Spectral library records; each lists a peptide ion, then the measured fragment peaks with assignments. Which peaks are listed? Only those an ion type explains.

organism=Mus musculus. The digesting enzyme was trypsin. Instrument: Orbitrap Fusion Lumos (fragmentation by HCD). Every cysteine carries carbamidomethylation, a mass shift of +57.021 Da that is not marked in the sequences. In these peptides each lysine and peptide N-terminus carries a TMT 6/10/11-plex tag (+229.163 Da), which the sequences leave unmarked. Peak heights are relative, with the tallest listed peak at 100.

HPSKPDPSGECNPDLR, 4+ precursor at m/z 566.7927
133.04; 7 imm(C(cam)) / 175.12; 21 y1 / 185.09; 7 int(PS)
213.09; 9 int(PD) / 230.17; 44 tag ion / 250.65; 8 y4 2+
288.20; 79 y2 / 300.12; 10 int(DPS) / 339.23; 17 a1
367.23; 62 b1 / 374.22; 24 b6 3+ / 403.23; 8 y3
454.79; 34 b4 2+ / 483.26; 7 y4-NH3 / 500.28; 35 y4
542.35; 12 int(PSK) / 560.83; 100 b6 2+ / 614.33; 18 y5
657.38; 7 int(SKPD) / 681.38; 9 b9 2+ / 745.90; 14 b10 2+
754.43; 27 int(PSKPD) / 774.36; 22 y6 / 960.42; 14 y8
1047.45; 10 y9 / 1144.50; 8 y10
Assignment confidence: 99%

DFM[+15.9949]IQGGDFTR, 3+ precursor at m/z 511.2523
120.08; 13 imm(F) / 158.09; 4 y1-NH3 / 175.12; 11 y1
230.08; 3 int(GGD) / 230.17; 4 tag ion / 259.14; 6 y2-NH3
276.17; 4 y2 / 345.20; 27 b1 / 381.68; 3 y7-H2O 2+
406.21; 3 y3-NH3 / 423.24; 25 y3 / 464.27; 18 a2
492.27; 100 b2 / 538.26; 3 y4 / 575.30; 24 b3-CH4SO
595.28; 7 y5 / 635.28; 2 y6-NH3 / 639.30; 57 b3
652.30; 50 y6 / 688.39; 3 b4-CH4SO / 724.39; 5 a4
752.38; 5 b4 / 762.35; 4 y7-H2O / 763.34; 23 y7-NH3
780.36; 15 y7 / 893.45; 4 y8
Assignment confidence: 99%

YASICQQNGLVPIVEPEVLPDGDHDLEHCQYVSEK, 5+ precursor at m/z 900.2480
183.15; 62 int(PI-CO) / 211.14; 61 int(PI) / 227.10; 36 int(EP)
230.17; 17 tag ion / 289.10; 15 int(CQ) / 310.21; 33 int(LVP)
326.17; 44 int(VEP) / 376.28; 22 y1 / 439.26; 37 int(PIVE)
464.27; 14 b2 / 551.30; 47 b3 / 592.35; 47 y3
636.39; 16 a4 / 637.22; 13 int(PDGDHD) / 646.38; 16 b4-H2O
664.39; 86 b4 / 691.42; 30 y4 / 824.42; 62 b5
854.48; 21 y5 / 887.43; 23 y12 2+ / 887.93; 28 y12 2+ iso1
952.48; 46 b6 / 973.45; 26 y14 2+ / 982.54; 17 y6
1079.49; 68 y16 2+ / 1079.99; 100 y16 2+ iso1 / 1136.03; 20 y17 2+
1142.57; 26 y7 / 1251.60; 27 b9 / 1279.63; 33 y8
1298.61; 30 y20 2+ / 1299.11; 59 y20 2+ iso1 / 1364.68; 14 b10
1408.67; 13 y9
Assignment confidence: 99%